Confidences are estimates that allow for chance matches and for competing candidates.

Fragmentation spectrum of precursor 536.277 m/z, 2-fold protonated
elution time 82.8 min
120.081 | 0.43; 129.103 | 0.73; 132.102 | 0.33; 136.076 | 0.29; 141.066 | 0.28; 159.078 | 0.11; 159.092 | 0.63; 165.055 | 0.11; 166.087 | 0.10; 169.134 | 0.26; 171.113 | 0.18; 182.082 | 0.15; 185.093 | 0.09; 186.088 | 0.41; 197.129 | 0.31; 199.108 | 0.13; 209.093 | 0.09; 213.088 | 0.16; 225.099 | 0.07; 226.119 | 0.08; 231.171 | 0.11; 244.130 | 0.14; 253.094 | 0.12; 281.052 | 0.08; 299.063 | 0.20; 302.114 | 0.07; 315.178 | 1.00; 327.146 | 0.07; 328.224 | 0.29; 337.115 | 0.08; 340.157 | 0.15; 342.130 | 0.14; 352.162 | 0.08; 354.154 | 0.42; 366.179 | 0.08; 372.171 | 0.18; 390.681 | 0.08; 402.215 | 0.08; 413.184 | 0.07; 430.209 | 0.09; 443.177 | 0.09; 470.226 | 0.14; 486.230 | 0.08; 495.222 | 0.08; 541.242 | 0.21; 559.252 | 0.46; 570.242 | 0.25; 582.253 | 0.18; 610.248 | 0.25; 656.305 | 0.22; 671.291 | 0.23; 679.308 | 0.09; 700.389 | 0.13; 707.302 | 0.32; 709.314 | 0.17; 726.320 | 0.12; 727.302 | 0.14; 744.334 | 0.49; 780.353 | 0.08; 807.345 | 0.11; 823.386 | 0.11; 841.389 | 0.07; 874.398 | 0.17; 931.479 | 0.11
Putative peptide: NAWDKEPVL (prob. 0.99)
PTMs: none | Calculated monoisotopic mass: 1070.5397 Da | Intensity explained: 31% | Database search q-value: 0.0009 | From protein: NADH dehydrogenase [ubiquinone] 1 alpha subcomplex subunit 3 (NDUFA3, O95167) | Position in protein: 11-19 | Protein's organism: Homo sapiens | Precursor neutral mass: 1070.539 Da | Order not shown by the fragments: N1-A2, D4-E6
Matched peaks:
y1: 132.10
W immonium: 159.09
b2: 186.09
y2: 231.17
y3: 328.22
b3-18: 354.15
b3: 372.17
internal WDK: 430.21
internal DKEP: 470.23
internal WDKE: 559.25
y6: 700.39
b6-18: 726.32
b6-17: 727.30
b6: 744.33
b7: 841.39
Apparently also in the isolation window: TPDEIDHVF/2 at m/z 536.75, with y1 166.09, b2 199.11, y3 402.22, b4 443.18, b6 671.29, y7 874.40

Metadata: Sample organism: Homo sapiens. Conditions of this sample: material: lung tumor tissue; clinical group: non-small cell lung carcinoma; extract: MHC class I immunoprecipitation (W6/32), eluted peptides. Note that the peptides were measured with no protease digestion. The experiment used orbitrap as its mass spectrometer.